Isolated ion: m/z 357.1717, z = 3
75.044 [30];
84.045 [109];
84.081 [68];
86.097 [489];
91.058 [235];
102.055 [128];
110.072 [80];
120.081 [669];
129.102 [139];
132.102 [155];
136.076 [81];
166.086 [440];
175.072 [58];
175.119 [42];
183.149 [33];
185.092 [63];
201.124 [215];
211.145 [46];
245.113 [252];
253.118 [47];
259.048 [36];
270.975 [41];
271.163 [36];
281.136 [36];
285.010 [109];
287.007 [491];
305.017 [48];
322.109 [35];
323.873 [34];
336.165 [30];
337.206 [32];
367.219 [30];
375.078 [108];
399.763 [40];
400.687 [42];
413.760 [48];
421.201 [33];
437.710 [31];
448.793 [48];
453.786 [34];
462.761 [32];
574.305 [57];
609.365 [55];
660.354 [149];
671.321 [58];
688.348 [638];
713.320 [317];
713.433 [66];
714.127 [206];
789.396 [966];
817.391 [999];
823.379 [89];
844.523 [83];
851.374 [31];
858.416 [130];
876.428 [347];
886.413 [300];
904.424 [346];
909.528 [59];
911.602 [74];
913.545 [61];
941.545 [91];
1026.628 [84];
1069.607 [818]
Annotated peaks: y1 (166.086), y2 (253.118), b5 (574.305), b6 (688.348), b7 (817.391), b8 (904.424), b6-NH3 (671.321), b6-NH3++ (336.165), b7-NH3++ (400.687), b8-H2O (886.413), a6 (660.354), a7 (789.396), a8 (876.428), imm(E-H2O) (84.045), imm(E) (102.055), imm(F) (120.081)
Shortlist: {"RRSSSNESF": "99%"}
Modifications: none
Formula: C42H68N16O17
Monoisotopic mass: 1068.4948 Da
Error: -1.5 ppm
Share of listed intensity explained: 49%
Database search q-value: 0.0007
Species: Homo sapiens
Order taken from the database: R1-S5

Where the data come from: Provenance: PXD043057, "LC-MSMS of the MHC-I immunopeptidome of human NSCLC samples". Sample source (organism): Homo sapiens. Sample conditions: material: lung tumor tissue; clinical group: non-small cell lung carcinoma; extract: MHC class I immunoprecipitation (W6/32), eluted peptides. Protease: none. Acquisition instrument: orbitrap.